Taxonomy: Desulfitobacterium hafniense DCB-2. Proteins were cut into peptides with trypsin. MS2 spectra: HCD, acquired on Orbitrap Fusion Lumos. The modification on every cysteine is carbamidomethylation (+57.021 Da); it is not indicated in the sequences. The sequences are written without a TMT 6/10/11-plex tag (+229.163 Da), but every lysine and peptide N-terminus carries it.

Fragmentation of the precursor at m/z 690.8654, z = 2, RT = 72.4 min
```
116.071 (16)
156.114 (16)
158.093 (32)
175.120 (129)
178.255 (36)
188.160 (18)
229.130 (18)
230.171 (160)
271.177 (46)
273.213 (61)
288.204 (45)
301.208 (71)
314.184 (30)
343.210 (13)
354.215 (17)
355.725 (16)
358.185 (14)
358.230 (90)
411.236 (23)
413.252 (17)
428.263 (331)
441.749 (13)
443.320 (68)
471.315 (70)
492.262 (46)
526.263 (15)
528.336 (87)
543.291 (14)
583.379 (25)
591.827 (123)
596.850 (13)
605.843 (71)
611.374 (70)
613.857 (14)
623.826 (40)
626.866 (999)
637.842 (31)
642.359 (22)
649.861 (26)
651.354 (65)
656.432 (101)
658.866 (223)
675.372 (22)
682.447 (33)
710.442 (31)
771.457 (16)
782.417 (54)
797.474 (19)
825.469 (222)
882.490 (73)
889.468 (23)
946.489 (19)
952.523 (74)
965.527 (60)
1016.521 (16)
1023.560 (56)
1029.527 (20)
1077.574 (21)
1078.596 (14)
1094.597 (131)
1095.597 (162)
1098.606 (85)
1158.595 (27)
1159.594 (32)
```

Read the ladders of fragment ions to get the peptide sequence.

The 2+ precursor at m/z 690.8654 corresponds to a neutral mass of 1379.716 Da.

y series, C-terminal residue first, counted from water plus a proton (19.018):
y1 175.120: +156.102 = R
y2 288.204: +113.084 = L/I
y4 492.262: +204.058 = tentatively G + M(+15.99), order unknown
What is left from the last y ion to MH+: 888.46 = a gap of unknown composition

The b-ion series, read from the N-terminus, with a start of 1.007 (one proton):
b1 301.208: +300.201 = A with the terminal +229.16
b2 358.230: +57.022 = G
b3 471.315: +113.085 = L/I
b4 528.336: +57.021 = G
b5 675.372: +147.036 = M(+15.99)
b7 889.468: +214.096 = tentatively D + V, order unknown
b8 946.489: +57.021 = G
How far from the last b ion to MH+ minus water? 416.22 = a gap of unknown composition

Given the precursor mass, the b ion at 946.489 and the y ion at 288.204 break bonds that are 147.04 apart: M(+15.99)

That gives AGLGM[Oxidation][gap 214.096]GM[Oxidation]LR; these steps do not settle the rest. L = Leu or Ile.

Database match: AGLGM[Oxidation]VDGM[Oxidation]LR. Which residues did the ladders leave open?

214.096 Da is VD, whose residues add up to 214.095.
Calculated mass 1379.710 Da; observed 1379.716 Da.

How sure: 0.99
Ions assigned: 158.093 (y1-NH3); 175.120 (y1); 230.171 (intact tag); 271.177 (y2-NH3); 273.213 (a1); 288.204 (y2); 301.208 (b1); 358.230 (b2); 428.263 (y4-CH4SO); 443.320 (a3); 471.315 (b3); 492.262 (y4); 528.336 (b4); 543.291 (y5-CH4SO); 611.374 (b5-CH4SO); 642.359 (y6-CH4SO); 658.866 (precursor-CH4SO 2+); 675.372 (b5); 710.442 (b6-CH4SO); 825.469 (b7-CH4SO); 882.490 (b8-CH4SO); 889.468 (b7); 946.489 (b8); 1016.521 (y10-CH4SO); 1029.527 (b9-CH4SO)